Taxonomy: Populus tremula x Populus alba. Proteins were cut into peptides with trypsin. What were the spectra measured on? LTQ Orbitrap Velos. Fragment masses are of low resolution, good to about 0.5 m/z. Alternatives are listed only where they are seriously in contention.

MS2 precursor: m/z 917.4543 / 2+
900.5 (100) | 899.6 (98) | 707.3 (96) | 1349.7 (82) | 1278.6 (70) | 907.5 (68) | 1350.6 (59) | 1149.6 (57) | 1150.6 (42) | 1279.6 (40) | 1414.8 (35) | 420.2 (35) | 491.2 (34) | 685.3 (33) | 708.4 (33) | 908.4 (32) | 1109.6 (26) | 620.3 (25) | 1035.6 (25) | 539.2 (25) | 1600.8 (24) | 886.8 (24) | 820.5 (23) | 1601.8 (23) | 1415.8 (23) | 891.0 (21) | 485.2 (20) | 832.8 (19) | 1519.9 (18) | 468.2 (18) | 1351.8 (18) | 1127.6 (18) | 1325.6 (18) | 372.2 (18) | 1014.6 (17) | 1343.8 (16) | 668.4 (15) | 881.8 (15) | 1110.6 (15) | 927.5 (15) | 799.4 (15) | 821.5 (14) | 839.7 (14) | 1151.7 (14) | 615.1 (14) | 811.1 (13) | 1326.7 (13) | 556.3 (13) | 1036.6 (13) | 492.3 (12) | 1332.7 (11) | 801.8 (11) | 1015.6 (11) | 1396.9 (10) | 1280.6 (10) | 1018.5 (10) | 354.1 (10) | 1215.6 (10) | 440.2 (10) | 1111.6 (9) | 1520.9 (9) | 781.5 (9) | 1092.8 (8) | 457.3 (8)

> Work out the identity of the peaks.
y3 +WSK: 420.2
y4 +A: 491.2
y5 +E: 620.3
y6 +S: 707.3
y7 +L: 820.5
y8 +S: 907.5
y9 +Q: 1035.6
y10 +N: 1149.6
y11 +E: 1278.6
y12 +A: 1349.7
y14 +GL: 1519.9
y15^2 +T: 811.1
y16^2 +G: 839.7
b4: 372.2
b5 +L: 485.2
b6 +A: 556.3
b7 +E: 685.3
b8 +N: 799.4
b9 +Q: 927.5
b10 +S: 1014.6
b11 +L: 1127.6
b13 +SE: 1343.8
b14 +A: 1414.8
b15 +W: 1600.8
y9-NH3: 1018.5
y12-NH3: 1332.7
b4-H2O: 354.1
b8-H2O: 781.5
b11-H2O: 1109.6
b13-H2O: 1325.6
a5: 457.3
y4 iso1: 492.3
y6 iso1: 708.4
y7 iso1: 821.5
b10 iso1: 1015.6
y9 iso1: 1036.6
y10 iso1: 1150.6
y11 iso1: 1279.6
b13-H2O iso1: 1326.7
y12 iso1: 1350.6
b14 iso1: 1415.8
y14 iso1: 1520.9
b15 iso1: 1601.8

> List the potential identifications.
(cam)-VGTGLAENQSLSEAWSK
Confidence: 85%
Not ruled out: none